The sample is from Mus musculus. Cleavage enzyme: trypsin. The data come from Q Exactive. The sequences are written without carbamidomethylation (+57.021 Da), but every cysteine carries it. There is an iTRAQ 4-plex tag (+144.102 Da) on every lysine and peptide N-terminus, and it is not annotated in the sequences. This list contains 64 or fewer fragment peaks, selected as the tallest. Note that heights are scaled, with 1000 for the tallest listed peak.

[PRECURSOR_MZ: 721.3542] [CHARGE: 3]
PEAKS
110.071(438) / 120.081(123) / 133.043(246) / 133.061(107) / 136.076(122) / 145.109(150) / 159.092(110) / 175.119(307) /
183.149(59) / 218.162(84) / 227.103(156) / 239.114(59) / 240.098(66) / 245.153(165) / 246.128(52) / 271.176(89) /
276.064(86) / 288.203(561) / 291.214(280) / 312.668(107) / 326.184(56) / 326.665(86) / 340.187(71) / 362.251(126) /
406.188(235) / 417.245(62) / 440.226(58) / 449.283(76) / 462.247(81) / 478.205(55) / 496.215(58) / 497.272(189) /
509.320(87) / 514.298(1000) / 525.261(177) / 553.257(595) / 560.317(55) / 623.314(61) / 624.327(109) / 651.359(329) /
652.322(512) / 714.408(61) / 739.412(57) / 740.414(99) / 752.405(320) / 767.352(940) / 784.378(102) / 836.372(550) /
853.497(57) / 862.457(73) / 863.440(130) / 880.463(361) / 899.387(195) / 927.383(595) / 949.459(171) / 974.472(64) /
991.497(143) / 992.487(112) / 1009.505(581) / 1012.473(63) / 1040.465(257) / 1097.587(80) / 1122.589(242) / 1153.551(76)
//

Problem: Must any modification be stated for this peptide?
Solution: No modification to report.

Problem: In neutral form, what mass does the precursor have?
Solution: 2161.041 Da. Working: subtract the proton mass 1.00728 from the m/z, then multiply by 3.

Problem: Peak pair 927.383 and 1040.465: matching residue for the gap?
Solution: Taking the difference yields 113.082, in agreement with leucine or isoleucine (L/I), residue mass 113.084.

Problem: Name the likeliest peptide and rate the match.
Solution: TCFVDCLIEQTHPEIR
Certainty: confident
Other candidates: none

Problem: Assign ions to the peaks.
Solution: 175.12 y1 | 288.20 y2 | 417.25 y3 | 514.30 y4 | 651.36 y5 | 326.18 y5²⁺ | 752.41 y6 | 880.46 y7 | 1009.51 y8 | 1122.59 y9 | 406.19 b2 | 553.26 b3 | 652.32 b4 | 767.35 b5 | 927.38 b6 | 1040.47 b7 | 1153.55 b8 | 271.18 y2-NH3 | 497.27 y4-NH3 | 862.46 y7-H2O | 863.44 y7-NH3 | 991.50 y8-H2O | 992.49 y8-NH3 | 218.16 a1 | 525.26 a3 | 624.33 a4 | 899.39 a6 | 1012.47 a7 | 227.10 int PE | 239.11 int TH | 276.06 int DC | 340.19 int PEI | 496.22 int EQTH | 110.07 imm. H | 120.08 imm. F | 133.04 imm. C(cam) | 145.11 tag ion

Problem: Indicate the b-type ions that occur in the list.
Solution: b2, b3, b4, b5, b6, b7 and b8.

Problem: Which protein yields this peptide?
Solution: 116 kDa U5 small nuclear ribonucleoprotein component (Eftud2, O08810), residues 142 to 157.

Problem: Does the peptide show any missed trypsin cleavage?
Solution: Count: 0.